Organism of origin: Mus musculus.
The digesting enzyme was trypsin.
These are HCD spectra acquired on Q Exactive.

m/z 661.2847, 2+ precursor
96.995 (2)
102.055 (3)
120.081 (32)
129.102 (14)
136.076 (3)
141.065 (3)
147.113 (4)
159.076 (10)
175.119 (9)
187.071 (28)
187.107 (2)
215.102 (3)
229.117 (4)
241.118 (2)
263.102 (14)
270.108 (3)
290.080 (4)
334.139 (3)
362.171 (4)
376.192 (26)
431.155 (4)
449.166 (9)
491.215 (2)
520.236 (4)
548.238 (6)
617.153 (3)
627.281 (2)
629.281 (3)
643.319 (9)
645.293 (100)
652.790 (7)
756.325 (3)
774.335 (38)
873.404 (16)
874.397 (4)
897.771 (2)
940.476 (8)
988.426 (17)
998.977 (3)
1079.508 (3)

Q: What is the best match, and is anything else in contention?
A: GEFDVEPGDGGSR
Match confidence: 0.99

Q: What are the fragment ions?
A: 102.055 [imm. E] | 120.081 [imm. F] | 159.076 [a2] | 175.119 [y1] | 187.071 [b2] | 187.107 [internal-DV-CO] | 215.102 [internal-DV] | 229.117 [internal-VE] | 263.102 [internal-FD] | 270.108 [internal-PGD] | 334.139 [b3] | 362.171 [internal-FDV] | 376.192 [y4] | 431.155 [b4-H2O] | 449.166 [b4] | 491.215 [y5] | 520.236 [a5] | 548.238 [b5] | 627.281 [y7-H2O] | 645.293 [y7] | 756.325 [b7-H2O] | 774.335 [b7] | 873.404 [y9] | 988.426 [y10]

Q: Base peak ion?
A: m/z 645.293 represents y7, namely the last 7 residues (PGDGGSR), charge 1+.